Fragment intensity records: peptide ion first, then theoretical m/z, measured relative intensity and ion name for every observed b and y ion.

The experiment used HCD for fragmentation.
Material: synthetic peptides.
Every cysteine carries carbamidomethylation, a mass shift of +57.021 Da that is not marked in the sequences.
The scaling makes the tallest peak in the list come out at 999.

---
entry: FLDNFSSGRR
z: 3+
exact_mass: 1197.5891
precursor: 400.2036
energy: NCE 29
mass: [175.12, 238.14, 261.16, 281.66, 355.19, 388.24, 412.21, 469.73, 475.27, 490.23, 526.27, 562.31, 709.37]
int: [115, 13, 40, 32, 69, 12, 611, 999, 24, 5, 572, 65, 29]
ion: ["y1", "y4++", "b2", "y5++", "y6++", "y3", "y7++", "y8++", "y4", "b4", "y9++", "y5", "y6"]

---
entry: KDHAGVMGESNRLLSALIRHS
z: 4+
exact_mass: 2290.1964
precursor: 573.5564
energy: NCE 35
mass: [106.05, 243.11, 244.13, 255.13, 256.65, 304.66, 313.19, 348.71, 370.18, 381.19, 392.23, 398.69, 399.21, 428.20, 452.23, 456.27, 463.21, 465.90, 503.59, 509.25, 512.29, 518.29, 561.97, 594.99, 608.32, 625.38, 640.38, 641.80, 683.37, 683.71, 683.90, 696.42, 698.34, 721.71, 729.39, 739.36, 748.42, 754.89, 776.93, 783.45, 798.40, 833.92, 842.45, 891.99, 896.53, 920.50, 956.02, 1009.62]
int: [97, 67, 44, 43, 23, 110, 89, 34, 111, 80, 80, 16, 128, 75, 65, 21, 38, 29, 18, 125, 343, 29, 36, 14, 358, 197, 67, 73, 82, 116, 331, 115, 79, 43, 26, 48, 175, 66, 999, 187, 83, 184, 467, 24, 40, 83, 46, 17]
ion: ["y1", "y2", "b2", "b5++", "y4++", "b6++", "y5++", "y6++", "b7++", "b3", "y7++", "b8++", "y3", "b12+++", "b4", "y12+++", "b9++", "b13+++", "b14+++", "b5", "y4", "y14+++", "y15+++", "y16+++", "b6", "y5", "y11++", "b12++", "y19+++", "b19+++", "y12++", "y6", "b13++", "y20+++", "b20+++", "b7", "y13++", "b14++", "y14++", "y7", "b15++", "b16++", "y15++", "y16++", "y8", "y17++", "y18++", "y9"]

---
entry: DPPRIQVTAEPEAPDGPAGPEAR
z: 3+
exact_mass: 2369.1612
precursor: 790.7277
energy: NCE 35
mass: [175.12, 213.09, 246.16, 349.19, 354.20, 377.70, 403.73, 454.25, 472.25, 483.74, 489.77, 519.25, 529.27, 554.29, 600.31, 602.82, 632.30, 697.36, 707.38, 754.38, 806.45, 869.41, 907.50, 966.46, 978.54, 1037.50, 1107.58, 1166.54, 1263.60, 1333.67, 1404.71]
int: [321, 189, 195, 73, 43, 45, 33, 105, 114, 399, 61, 157, 281, 102, 95, 21, 148, 299, 60, 999, 87, 240, 62, 892, 79, 153, 294, 46, 138, 42, 32]
ion: ["y1", "b2", "y2", "y7++", "b6++", "y8++", "b7++", "b8++", "y4", "y10++", "b9++", "y11++", "y5", "b10++", "y6", "b11++", "y13++", "y7", "b6", "y8", "b7", "y9", "b8", "y10", "b9", "y11", "b10", "y12", "y13", "b12", "b13"]

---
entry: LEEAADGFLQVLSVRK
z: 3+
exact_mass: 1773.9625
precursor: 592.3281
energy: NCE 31
mass: [147.11, 243.13, 301.70, 303.21, 372.18, 402.28, 415.27, 471.81, 489.31, 545.34, 573.85, 602.40, 631.37, 666.89, 701.47, 702.40, 766.93, 829.53, 942.61, 1146.70, 1261.73]
int: [308, 366, 34, 98, 87, 52, 56, 195, 383, 53, 556, 413, 785, 871, 307, 999, 632, 395, 201, 60, 32]
ion: ["y1", "b2", "y5++", "y2", "b3", "y3", "y7++", "y8++", "y4", "y9++", "y10++", "y5", "y11++", "y12++", "y6", "y13++", "y14++", "y7", "y8", "y10", "y11"]

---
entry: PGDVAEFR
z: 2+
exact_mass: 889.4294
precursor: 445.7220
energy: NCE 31
mass: [155.08, 175.12, 270.11, 311.17, 322.19, 369.18, 440.21, 451.23, 522.27, 569.26, 621.34, 736.36, 793.38]
int: [173, 74, 416, 3, 307, 89, 32, 93, 440, 24, 318, 317, 999]
ion: ["b2", "y1", "b3", "y5++", "y2", "b4", "b5", "y3", "y4", "b6", "y5", "y6", "y7"]

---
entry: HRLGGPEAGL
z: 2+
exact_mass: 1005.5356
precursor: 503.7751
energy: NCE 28
mass: [132.10, 189.12, 260.16, 261.15, 294.17, 309.68, 374.20, 389.20, 407.25, 409.72, 438.23, 464.27, 486.26, 521.29, 543.28, 600.30, 618.35, 713.38, 747.39, 818.43, 869.48, 875.45]
int: [137, 249, 89, 19, 117, 62, 679, 4, 33, 999, 745, 47, 48, 130, 19, 13, 20, 43, 311, 202, 51, 156]
ion: ["y1", "y2", "y3", "b5++", "b2", "b6++", "b7++", "y4", "b3", "b8++", "b9++", "b4", "y5", "b5", "y6", "y7", "b6", "y8", "b7", "b8", "y9", "b9"]